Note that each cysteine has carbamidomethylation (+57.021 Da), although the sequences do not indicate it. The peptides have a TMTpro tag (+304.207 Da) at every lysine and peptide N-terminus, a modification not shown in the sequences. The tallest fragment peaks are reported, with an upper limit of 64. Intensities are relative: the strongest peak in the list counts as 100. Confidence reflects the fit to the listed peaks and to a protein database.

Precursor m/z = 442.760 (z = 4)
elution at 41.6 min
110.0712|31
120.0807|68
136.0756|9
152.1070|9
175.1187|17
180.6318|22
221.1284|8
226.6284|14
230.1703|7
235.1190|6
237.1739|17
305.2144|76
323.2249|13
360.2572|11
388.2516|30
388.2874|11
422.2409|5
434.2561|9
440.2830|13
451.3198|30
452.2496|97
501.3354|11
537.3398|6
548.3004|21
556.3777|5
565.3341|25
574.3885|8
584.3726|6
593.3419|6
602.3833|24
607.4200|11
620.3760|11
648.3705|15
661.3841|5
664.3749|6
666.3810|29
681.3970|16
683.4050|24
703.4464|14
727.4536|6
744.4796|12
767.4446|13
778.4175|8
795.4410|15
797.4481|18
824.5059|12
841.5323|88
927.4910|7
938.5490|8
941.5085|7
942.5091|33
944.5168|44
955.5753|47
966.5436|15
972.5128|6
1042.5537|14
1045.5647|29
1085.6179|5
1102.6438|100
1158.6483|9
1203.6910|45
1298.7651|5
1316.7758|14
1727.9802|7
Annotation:
mz,ion
175.1187,y1+
607.4200,y2+
744.4796,y3+
841.5323,y4+
955.5753,y5+
1102.6438,y6+
1203.6910,y7+
1316.7758,y8+
452.2496,b1+
565.3341,b2+
666.3810,b3+
927.4910,b5+
727.4536,y3-NH3+
824.5059,y4-NH3+
938.5490,y5-NH3+
1085.6179,y6-NH3+
593.3419,y7-H2O++
1298.7651,y8-H2O+
501.3354,b2-CH4SO+
602.3833,b3-CH4SO+
648.3705,b3-H2O+
795.4410,b4-H2O+
537.3398,a2+
235.1190,internal PH
110.0712,Imm-H
120.0807,Imm-F
305.2144,cleaved tag
Proposed sequence: M[Oxidation]LTFNPHKR
Confidence: 0.99
PTMs: oxidation on M1; Elemental formula: C67[13C]14H132N18[15N]4O19S; Calculated mass: 1767.0111 Da; Bonds covered: 8 of 8; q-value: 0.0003; Order not shown by the fragments: none

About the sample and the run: Organism: Rattus norvegicus. Conditions of this sample: material: hippocampus; time: aged (70 weeks old at start); tmt mix: ethanol gavage and water gavage rats; fraction: 2. Cleaved with trypsin. The peptides were measured on Q Exactive HF.